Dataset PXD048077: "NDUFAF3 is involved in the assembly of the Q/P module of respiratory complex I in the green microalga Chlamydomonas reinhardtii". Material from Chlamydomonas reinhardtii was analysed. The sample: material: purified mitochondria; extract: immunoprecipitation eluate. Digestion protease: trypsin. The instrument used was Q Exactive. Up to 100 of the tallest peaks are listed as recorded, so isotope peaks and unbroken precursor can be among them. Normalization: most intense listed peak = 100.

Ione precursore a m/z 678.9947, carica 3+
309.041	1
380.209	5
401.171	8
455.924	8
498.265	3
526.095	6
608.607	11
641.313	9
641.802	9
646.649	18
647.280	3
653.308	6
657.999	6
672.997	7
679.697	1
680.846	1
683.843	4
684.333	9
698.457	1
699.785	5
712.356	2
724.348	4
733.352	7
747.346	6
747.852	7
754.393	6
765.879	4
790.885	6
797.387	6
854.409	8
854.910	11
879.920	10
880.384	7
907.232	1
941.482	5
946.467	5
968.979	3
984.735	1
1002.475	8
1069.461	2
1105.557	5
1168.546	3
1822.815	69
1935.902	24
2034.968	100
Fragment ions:
y_5 641.313
y_10²⁺ 653.308
precursor-H2O³⁺ 672.997
b_7-H2O 712.356
b_13-H2O²⁺ 724.348
b_13²⁺ 733.352
y_12²⁺ 747.346
y_12²⁺ isotope 747.852
y_6 754.393
y_14²⁺ 854.409
y_14²⁺ isotope 854.910
y_9 1168.546
y_15 1822.815
y_16 1935.902
precursor 2034.968
Best hit: VLDDVSTHYHNLATM(ox)FR, very strong
Modified residues: oxidation on M15; Calculated mass: 2033.9629 Da; Explained intensity: 62%; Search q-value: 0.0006; Observed mass: 2033.962 Da; Residues the ladder does not order: D4-V5, S6-T7, Y9-N11, T14-R17